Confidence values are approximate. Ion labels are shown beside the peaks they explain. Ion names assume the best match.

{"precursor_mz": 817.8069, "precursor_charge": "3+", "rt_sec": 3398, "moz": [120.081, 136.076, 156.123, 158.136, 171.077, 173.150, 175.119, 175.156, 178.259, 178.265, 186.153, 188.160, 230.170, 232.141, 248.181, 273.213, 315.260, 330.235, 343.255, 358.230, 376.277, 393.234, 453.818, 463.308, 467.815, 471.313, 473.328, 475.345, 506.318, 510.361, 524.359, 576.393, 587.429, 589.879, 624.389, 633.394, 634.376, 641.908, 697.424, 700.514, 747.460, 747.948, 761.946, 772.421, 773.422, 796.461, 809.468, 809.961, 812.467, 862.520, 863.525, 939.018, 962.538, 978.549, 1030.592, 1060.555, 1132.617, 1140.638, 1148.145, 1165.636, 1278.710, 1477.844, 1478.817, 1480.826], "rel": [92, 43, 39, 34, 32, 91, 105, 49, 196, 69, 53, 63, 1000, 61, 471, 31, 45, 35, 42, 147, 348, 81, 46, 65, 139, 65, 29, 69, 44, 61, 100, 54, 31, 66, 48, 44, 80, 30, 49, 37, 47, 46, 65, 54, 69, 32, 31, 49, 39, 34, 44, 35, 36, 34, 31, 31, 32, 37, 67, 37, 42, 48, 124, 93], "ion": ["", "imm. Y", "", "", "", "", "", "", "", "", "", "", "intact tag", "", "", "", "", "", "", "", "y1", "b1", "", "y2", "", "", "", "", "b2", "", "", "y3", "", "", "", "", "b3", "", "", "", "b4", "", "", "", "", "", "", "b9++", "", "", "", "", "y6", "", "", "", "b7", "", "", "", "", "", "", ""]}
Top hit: [TMT6plex]-YLQLQQEK[TMT6plex]EQELSK[TMT6plex]
Probability: 99%
Modified residues: a TMT 6/10/11-plex tag on the N-terminus, a TMT 6/10/11-plex tag on K8 and a TMT 6/10/11-plex tag on K14 | Molecular formula: C101[13C]12H186N23[15N]3O33 | Mass error: -0.0 ppm | Bonds covered: 10 of 13 | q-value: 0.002 | Protein's organism: Cricetulus griseus

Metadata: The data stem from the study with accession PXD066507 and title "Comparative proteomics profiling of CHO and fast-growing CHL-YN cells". Sampled organism(s): Cricetulus griseus. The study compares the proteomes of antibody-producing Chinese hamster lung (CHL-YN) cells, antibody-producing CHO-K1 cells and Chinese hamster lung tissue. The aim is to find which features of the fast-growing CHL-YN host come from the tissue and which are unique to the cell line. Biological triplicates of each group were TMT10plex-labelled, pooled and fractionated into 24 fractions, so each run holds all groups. Recorded for this sample: tmt channels: CHO-K1-IgG cells, CHL-YN-IgG cells, lung tissue (triplicates); fraction: 12. Cleaved with trypsin. How were the spectra acquired? On Orbitrap Fusion Lumos, using HCD.